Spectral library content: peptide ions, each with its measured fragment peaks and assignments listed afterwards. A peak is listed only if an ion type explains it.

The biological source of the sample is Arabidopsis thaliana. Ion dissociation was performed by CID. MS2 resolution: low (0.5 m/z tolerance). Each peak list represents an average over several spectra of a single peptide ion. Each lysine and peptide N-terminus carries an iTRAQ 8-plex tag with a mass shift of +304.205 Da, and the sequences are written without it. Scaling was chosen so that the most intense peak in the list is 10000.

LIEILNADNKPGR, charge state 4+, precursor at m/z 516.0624
329.3, 2406 y3;
443.8, 3547 b5²⁺;
468.1, 970 y10³⁺;
496.0, 3694 y6²⁺;
531.3, 2556 b2 or y7²⁺;
536.5, 2426 b7²⁺;
588.4, 10000 y8²⁺;
644.8, 1670 y9²⁺;
660.6, 1231 b3;
661.6, 395 b3 isotope;
773.4, 1884 b4;
774.5, 524 b4 isotope
Assignment confidence: very high